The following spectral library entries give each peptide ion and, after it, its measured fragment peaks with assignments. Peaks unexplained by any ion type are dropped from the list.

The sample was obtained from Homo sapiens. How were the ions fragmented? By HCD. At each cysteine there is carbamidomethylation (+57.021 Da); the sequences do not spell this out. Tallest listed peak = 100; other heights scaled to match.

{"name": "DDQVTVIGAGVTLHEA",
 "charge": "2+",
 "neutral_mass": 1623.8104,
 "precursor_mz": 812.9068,
 "msms": [
  {"productMz": 101.071, "relInt": 39, "ion": "immonium Q"},
  {"productMz": 110.071, "relInt": 12, "ion": "immonium H"},
  {"productMz": 183.111, "relInt": 10, "ion": "internal-VT-H2O"},
  {"productMz": 200.138, "relInt": 4, "ion": "internal-QV-CO"},
  {"productMz": 201.122, "relInt": 10, "ion": "internal-VT"},
  {"productMz": 203.065, "relInt": 5, "ion": "a_2"},
  {"productMz": 228.133, "relInt": 11, "ion": "internal-QV"},
  {"productMz": 231.061, "relInt": 20, "ion": "b_2"},
  {"productMz": 244.091, "relInt": 16, "ion": "internal-DQ"},
  {"productMz": 267.107, "relInt": 5, "ion": "internal-HE"},
  {"productMz": 341.107, "relInt": 6, "ion": "b_3-H2O"},
  {"productMz": 356.154, "relInt": 73, "ion": "y_3"},
  {"productMz": 359.118, "relInt": 100, "ion": "b_3"},
  {"productMz": 430.190, "relInt": 12, "ion": "a_4"},
  {"productMz": 458.186, "relInt": 34, "ion": "b_4"},
  {"productMz": 469.237, "relInt": 12, "ion": "y_4"},
  {"productMz": 541.222, "relInt": 53, "ion": "b_5-H2O"},
  {"productMz": 559.236, "relInt": 28, "ion": "b_5"},
  {"productMz": 570.286, "relInt": 28, "ion": "y_5"},
  {"productMz": 640.290, "relInt": 60, "ion": "b_6-H2O"},
  {"productMz": 658.300, "relInt": 13, "ion": "b_6"},
  {"productMz": 669.354, "relInt": 5, "ion": "y_6"},
  {"productMz": 708.363, "relInt": 5, "ion": "y_7-H2O"},
  {"productMz": 726.381, "relInt": 27, "ion": "y_7"},
  {"productMz": 753.369, "relInt": 11, "ion": "b_7-H2O"},
  {"productMz": 771.376, "relInt": 5, "ion": "b_7"},
  {"productMz": 797.414, "relInt": 20, "ion": "y_8"},
  {"productMz": 836.422, "relInt": 5, "ion": "y_9-H2O"},
  {"productMz": 854.433, "relInt": 100, "ion": "y_9"},
  {"productMz": 949.520, "relInt": 11, "ion": "y_10-H2O"},
  {"productMz": 967.515, "relInt": 83, "ion": "y_10"},
  {"productMz": 1066.593, "relInt": 30, "ion": "y_11"},
  {"productMz": 1167.635, "relInt": 58, "ion": "y_12"},
  {"productMz": 1266.683, "relInt": 6, "ion": "y_13"}
]}
Conf.: confident, 99%

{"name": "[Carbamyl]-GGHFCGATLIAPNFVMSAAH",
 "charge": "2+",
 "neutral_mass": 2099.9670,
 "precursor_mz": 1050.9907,
 "msms": [
  {"productMz": 156.077, "relInt": 85, "ion": "y_1"},
  {"productMz": 209.103, "relInt": 5, "ion": "y_2-H2O"},
  {"productMz": 212.103, "relInt": 14, "ion": "internal-PN"},
  {"productMz": 227.114, "relInt": 33, "ion": "y_2"},
  {"productMz": 267.120, "relInt": 40, "ion": "a_3"},
  {"productMz": 295.115, "relInt": 100, "ion": "b_3"},
  {"productMz": 298.151, "relInt": 14, "ion": "y_3"},
  {"productMz": 359.172, "relInt": 35, "ion": "internal-PNF"},
  {"productMz": 385.184, "relInt": 27, "ion": "y_4"},
  {"productMz": 414.188, "relInt": 20, "ion": "a_4"},
  {"productMz": 430.209, "relInt": 9, "ion": "internal-APNF"},
  {"productMz": 442.183, "relInt": 43, "ion": "b_4"},
  {"productMz": 458.240, "relInt": 21, "ion": "internal-PNFV"},
  {"productMz": 516.224, "relInt": 31, "ion": "y_5"},
  {"productMz": 574.221, "relInt": 9, "ion": "a_5"},
  {"productMz": 589.282, "relInt": 7, "ion": "internal-PNFVM"},
  {"productMz": 602.214, "relInt": 21, "ion": "b_5"},
  {"productMz": 615.293, "relInt": 8, "ion": "y_6"},
  {"productMz": 659.235, "relInt": 18, "ion": "b_6"},
  {"productMz": 702.282, "relInt": 5, "ion": "a_7"},
  {"productMz": 730.274, "relInt": 27, "ion": "b_7"},
  {"productMz": 743.853, "relInt": 7, "ion": "b_14++"},
  {"productMz": 762.366, "relInt": 7, "ion": "y_7"},
  {"productMz": 813.311, "relInt": 31, "ion": "b_8-H2O"},
  {"productMz": 831.320, "relInt": 24, "ion": "b_8"},
  {"productMz": 926.394, "relInt": 26, "ion": "b_9-H2O"},
  {"productMz": 944.407, "relInt": 18, "ion": "b_9"},
  {"productMz": 973.457, "relInt": 35, "ion": "y_9"},
  {"productMz": 1029.500, "relInt": 6, "ion": "a_10"},
  {"productMz": 1044.494, "relInt": 25, "ion": "y_10"},
  {"productMz": 1057.490, "relInt": 28, "ion": "b_10"},
  {"productMz": 1128.526, "relInt": 25, "ion": "b_11"},
  {"productMz": 1157.588, "relInt": 7, "ion": "y_11"}
]}
Conf.: confident, 99%